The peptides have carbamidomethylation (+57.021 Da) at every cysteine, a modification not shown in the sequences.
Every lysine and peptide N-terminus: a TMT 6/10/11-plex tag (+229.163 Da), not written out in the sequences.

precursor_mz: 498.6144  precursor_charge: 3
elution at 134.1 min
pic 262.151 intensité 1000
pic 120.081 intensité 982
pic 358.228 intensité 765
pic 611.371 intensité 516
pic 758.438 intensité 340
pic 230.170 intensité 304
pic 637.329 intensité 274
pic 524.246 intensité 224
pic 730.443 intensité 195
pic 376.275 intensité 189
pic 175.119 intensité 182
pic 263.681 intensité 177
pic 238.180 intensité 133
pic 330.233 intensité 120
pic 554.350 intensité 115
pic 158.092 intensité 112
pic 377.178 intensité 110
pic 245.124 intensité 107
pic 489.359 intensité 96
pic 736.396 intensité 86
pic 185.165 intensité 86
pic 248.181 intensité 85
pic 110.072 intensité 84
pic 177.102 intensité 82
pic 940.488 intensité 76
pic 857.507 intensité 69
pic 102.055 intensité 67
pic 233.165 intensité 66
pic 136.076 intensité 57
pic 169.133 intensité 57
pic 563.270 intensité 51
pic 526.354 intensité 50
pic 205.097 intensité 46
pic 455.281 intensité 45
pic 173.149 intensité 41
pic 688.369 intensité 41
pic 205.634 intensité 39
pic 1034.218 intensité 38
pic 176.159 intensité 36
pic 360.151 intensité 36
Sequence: QPVGFVIFDSR
Match confidence: secure
Close rivals: n/a
Precursor error: -1.8 ppm
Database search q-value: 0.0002
Taxon: Mus musculus
Ion assignments:
m/z 120.081: imm(F)
m/z 158.092: y1-NH3
m/z 175.119: y1
m/z 177.102: int. GF-CO
m/z 205.097: int. GF
m/z 230.170: cleaved tag
m/z 245.124: y2-NH3
m/z 262.151: y2
m/z 330.233: a1
m/z 358.228: b1
m/z 360.151: y3-NH3
m/z 377.178: y3
m/z 455.281: b2
m/z 524.246: y4
m/z 526.354: a3
m/z 554.350: b3
m/z 611.371: b4
m/z 637.329: y5
m/z 730.443: a5
m/z 736.396: y6
m/z 758.438: b5
m/z 857.507: b6
m/z 940.488: y8

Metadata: Derived from Mus musculus. Sample details: material: primary lung fibroblasts; tmt channels: control, hypoosmotic, hyperosmotic, low temperature, high temperature (duplicates) mixed in one run. Proteolysis was carried out with trypsin. How were the spectra acquired? On Q Exactive, using HCD.